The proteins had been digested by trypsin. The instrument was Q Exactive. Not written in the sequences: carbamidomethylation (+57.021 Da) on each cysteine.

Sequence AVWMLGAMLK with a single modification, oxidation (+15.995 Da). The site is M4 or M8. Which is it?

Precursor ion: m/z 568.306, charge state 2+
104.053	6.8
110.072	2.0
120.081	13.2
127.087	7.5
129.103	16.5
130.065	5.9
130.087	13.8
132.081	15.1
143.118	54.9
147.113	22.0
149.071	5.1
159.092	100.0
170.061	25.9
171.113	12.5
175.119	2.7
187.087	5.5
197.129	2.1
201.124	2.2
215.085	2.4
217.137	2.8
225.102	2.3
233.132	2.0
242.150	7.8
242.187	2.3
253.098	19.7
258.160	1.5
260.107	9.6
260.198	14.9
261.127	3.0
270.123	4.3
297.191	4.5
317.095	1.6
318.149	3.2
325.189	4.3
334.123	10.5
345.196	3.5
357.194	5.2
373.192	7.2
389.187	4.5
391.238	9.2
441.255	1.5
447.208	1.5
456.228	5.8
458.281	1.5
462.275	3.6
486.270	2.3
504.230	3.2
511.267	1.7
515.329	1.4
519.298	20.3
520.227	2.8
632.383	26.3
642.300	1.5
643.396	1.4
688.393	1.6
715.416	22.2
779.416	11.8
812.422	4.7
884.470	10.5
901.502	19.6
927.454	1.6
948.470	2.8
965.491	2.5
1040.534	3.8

With the modification on M4 there is a fit to y3 at 391.238, y5 at 519.298 and y6 at 632.383; with it on M8 there is not. site: M4 | peptide: AVWM[+15.9949]LGAMLK.

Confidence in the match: very high
Peak labels:
ion	m/z
imm. W	159.092
a2	143.118
y6	632.383
y7-CH4SO	715.416
y1	147.113
y5	519.298
y8-CH4SO	901.502
y1-H2O	129.103
y2	260.198
y1-NH3	130.087
b2	171.113
y7	779.416
int. WM[+15.9949]	334.123
int. GAM	260.107
y3	391.238
int. LGA	242.150
int. LGAM	373.192
imm. M	104.053
b3	357.194
int. M[+15.9949]LGA	389.187
y4	462.275
int. M[+15.9949]LG	318.149
b4	504.230
int. M[+15.9949]L	261.127
y8-NH3	948.470
y8	965.491
y2-H2O	242.187
int. M[+15.9949]L-CO	233.132
int. WM[+15.9949]L	447.208